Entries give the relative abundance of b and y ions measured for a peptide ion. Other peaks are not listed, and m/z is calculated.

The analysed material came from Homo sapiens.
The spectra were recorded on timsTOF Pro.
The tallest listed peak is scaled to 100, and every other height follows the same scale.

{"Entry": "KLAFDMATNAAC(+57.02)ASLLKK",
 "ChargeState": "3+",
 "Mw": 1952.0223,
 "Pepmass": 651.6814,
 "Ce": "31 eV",
 "peak_list": [[388.292,43,"y3"],[481.279,100,"y9^2"],[501.376,25,"y4"],[532.266,49,"b10^2"],[538.300,70,"y10^2"],[588.408,66,"y5"],[659.445,46,"y6"],[706.359,23,"b6"],[777.396,55,"b7"],[819.476,51,"y7"],[878.444,38,"b8"],[890.513,43,"y8"],[961.550,26,"y9"],[992.487,39,"b9"],[1063.524,32,"b10"],[1134.561,10,"b11"]]}

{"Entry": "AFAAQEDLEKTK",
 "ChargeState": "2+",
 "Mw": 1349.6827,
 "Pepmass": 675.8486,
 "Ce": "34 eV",
 "peak_list": [[290.150,100,"b3"],[505.298,81,"y4"],[862.452,10,"y7"],[990.510,20,"y8"],[1061.547,27,"y9"],[1132.584,99,"y10"]]}

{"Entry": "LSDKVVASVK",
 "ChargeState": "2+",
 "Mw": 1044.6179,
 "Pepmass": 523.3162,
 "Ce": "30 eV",
 "peak_list": [[201.123,68,"b2"],[246.181,75,"y2"],[316.150,45,"b3"],[333.213,37,"y3"],[404.250,10,"y4"],[444.245,36,"b4"],[503.319,100,"y5"],[543.314,65,"b5"],[602.387,66,"y6"],[642.382,63,"b6"],[713.419,22,"b7"],[730.482,51,"y7"],[800.451,34,"b8"],[845.509,55,"y8"],[899.520,17,"b9"],[932.541,38,"y9"]]}

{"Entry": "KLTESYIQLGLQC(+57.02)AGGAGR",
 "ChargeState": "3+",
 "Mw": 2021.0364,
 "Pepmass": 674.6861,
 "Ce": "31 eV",
 "peak_list": [[360.199,46,"y4"],[417.220,89,"y5"],[418.232,68,"b7^2"],[445.219,79,"y9^2"],[473.730,75,"y10^2"],[488.258,100,"y6"],[567.314,64,"b10^2"],[594.301,76,"y12^2"],[648.288,60,"y7"],[722.372,13,"b6"],[776.347,31,"y8"],[835.456,13,"b7"],[889.431,69,"y9"],[946.452,11,"y10"],[947.478,26,"y18^2"],[963.515,84,"b8"],[1059.536,46,"y11"],[1076.599,23,"b9"],[1133.620,37,"b10"],[1246.704,49,"b11"]]}

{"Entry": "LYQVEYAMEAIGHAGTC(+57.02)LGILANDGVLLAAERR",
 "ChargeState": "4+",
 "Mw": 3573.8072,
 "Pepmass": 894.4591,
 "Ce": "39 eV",
 "peak_list": [[277.155,19,"b2"],[405.213,100,"b3"],[492.801,50,"y9^2"],[504.282,25,"b4"],[531.300,29,"y4"],[607.336,43,"y11^2"],[633.324,43,"b5"],[642.855,35,"y12^2"],[755.939,49,"y14^2"],[784.449,25,"y15^2"],[796.388,22,"b6"],[840.991,40,"y16^2"],[921.007,29,"y17^2"],[998.465,32,"b8"],[1000.041,22,"y19^2"],[1035.560,21,"y20^2"],[1099.622,26,"y10"],[1104.089,28,"y21^2"],[1132.600,33,"y22^2"],[1189.142,14,"y23^2"],[1198.545,8,"b10"],[1224.661,12,"y24^2"],[1289.182,34,"y25^2"],[1354.702,24,"y26^2"],[1390.221,17,"y27^2"],[1397.786,12,"y13"],[1471.752,28,"y28^2"],[1536.274,43,"y29^2"]]}

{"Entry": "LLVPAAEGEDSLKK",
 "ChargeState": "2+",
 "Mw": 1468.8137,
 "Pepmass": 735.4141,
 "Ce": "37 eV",
 "peak_list": [[227.175,38,"b2"],[275.208,27,"y2"],[326.244,34,"b3"],[388.292,28,"y3"],[475.324,58,"y4"],[494.334,34,"b5"],[565.371,44,"b6"],[590.351,33,"y5"],[694.413,7,"b7"],[776.415,15,"y7"],[880.477,14,"b9"],[905.457,29,"y8"],[976.495,38,"y9"],[995.504,15,"b10"],[1047.532,26,"y10"],[1144.584,100,"y11"],[1243.653,27,"y12"]]}

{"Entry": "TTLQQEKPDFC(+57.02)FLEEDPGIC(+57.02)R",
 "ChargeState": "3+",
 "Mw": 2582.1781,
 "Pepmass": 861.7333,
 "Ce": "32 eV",
 "peak_list": [[335.150,79,"y2"],[602.308,89,"y5"],[674.814,52,"b11^2"],[701.346,55,"b6"],[717.335,28,"y6"],[748.348,31,"b12^2"],[771.839,31,"y12^2"],[829.441,12,"b7"],[846.377,13,"y7"],[869.411,67,"b14^2"],[933.933,41,"b15^2"],[975.420,12,"y8"],[1068.483,76,"b18^2"],[1070.477,40,"y17^2"],[1088.504,57,"y9"],[1134.507,100,"y18^2"],[1348.620,32,"b11"]]}

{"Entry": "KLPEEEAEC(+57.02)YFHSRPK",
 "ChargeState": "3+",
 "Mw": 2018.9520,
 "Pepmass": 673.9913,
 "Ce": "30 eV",
 "peak_list": [[242.186,100,"b2"],[312.682,97,"y5^2"],[386.217,91,"y6^2"],[467.748,79,"y7^2"],[487.299,24,"y4"],[547.764,26,"y8^2"],[624.358,47,"y5"],[712.325,55,"y11^2"],[726.367,13,"b6"],[771.426,28,"y6"],[776.846,42,"y12^2"],[797.404,39,"b7"],[841.367,67,"y13^2"],[889.894,92,"y14^2"],[926.447,61,"b8"],[934.489,55,"y7"],[946.436,30,"y15^2"],[1094.520,13,"y8"],[1423.642,36,"y11"]]}

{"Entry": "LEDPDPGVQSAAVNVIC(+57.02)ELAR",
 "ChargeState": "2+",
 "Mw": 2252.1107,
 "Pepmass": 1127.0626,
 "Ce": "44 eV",
 "peak_list": [[488.283,41,"y4"],[570.241,49,"b5"],[648.313,25,"y5"],[761.397,28,"y6"],[823.383,12,"b8"],[1073.577,12,"y9"],[1109.511,100,"b11"],[1215.651,11,"y11"],[1683.885,11,"y16"]]}

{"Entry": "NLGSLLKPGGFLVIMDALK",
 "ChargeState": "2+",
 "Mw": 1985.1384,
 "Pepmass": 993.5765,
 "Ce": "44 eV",
 "peak_list": [[331.234,97,"y3"],[485.272,100,"b5"],[577.301,42,"y5"],[598.356,88,"b6"],[690.385,47,"y6"],[726.451,55,"b7"],[823.504,25,"b8"],[880.525,78,"b9"],[902.538,25,"y8"],[1163.649,12,"y11"],[1197.699,30,"b12"],[1260.702,41,"y12"],[1296.767,33,"b13"],[1388.797,26,"y13"],[1409.851,39,"b14"],[1540.892,12,"b15"]]}

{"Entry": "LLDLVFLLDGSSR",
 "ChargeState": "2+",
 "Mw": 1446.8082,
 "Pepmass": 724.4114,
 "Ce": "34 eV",
 "peak_list": [[227.175,35,"b2"],[342.202,62,"b3"],[349.183,32,"y3"],[406.204,54,"y4"],[455.286,57,"b4"],[521.231,100,"y5"],[554.355,57,"b5"],[634.315,51,"y6"],[701.423,40,"b6"],[747.400,46,"y7"],[814.507,21,"b7"],[894.468,97,"y8"],[993.536,44,"y9"],[1099.640,22,"b10"],[1106.620,23,"y10"],[1221.647,48,"y11"],[1334.731,11,"y12"]]}

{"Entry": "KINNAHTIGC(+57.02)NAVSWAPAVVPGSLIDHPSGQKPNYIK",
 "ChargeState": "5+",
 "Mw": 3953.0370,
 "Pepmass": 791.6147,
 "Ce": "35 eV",
 "peak_list": [[390.212,50,"b7^2"],[612.301,60,"b11^2"],[634.356,38,"y5"],[634.841,57,"y11^2"],[647.820,48,"b12^2"],[678.368,79,"b6"],[692.354,82,"y12^2"],[697.354,72,"b13^2"],[740.870,11,"b14^2"],[779.416,19,"b7"],[805.438,55,"y14^2"],[833.910,84,"b15^2"],[848.954,12,"y15^2"],[869.428,100,"b16^2"],[877.465,58,"y16^2"],[892.500,12,"b8"],[925.992,51,"y17^2"],[953.473,98,"b18^2"],[975.526,61,"y18^2"],[1003.007,26,"b19^2"],[1025.060,60,"y19^2"],[1052.542,57,"b20^2"],[1060.579,37,"y20^2"],[1109.105,10,"y21^2"],[1131.616,51,"y10"],[1144.624,30,"y22^2"],[1268.675,44,"y11"],[1281.179,10,"y24^2"],[1393.700,53,"b13"]]}

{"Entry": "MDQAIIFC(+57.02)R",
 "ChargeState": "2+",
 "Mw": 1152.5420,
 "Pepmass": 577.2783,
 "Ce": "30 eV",
 "peak_list": [[247.075,52,"b2"],[335.150,38,"y2"],[375.133,43,"b3"],[446.170,72,"b4"],[482.218,47,"y3"],[559.254,44,"b5"],[595.302,100,"y4"],[708.386,65,"y5"],[779.423,50,"y6"],[907.482,22,"y7"],[1022.509,16,"y8"]]}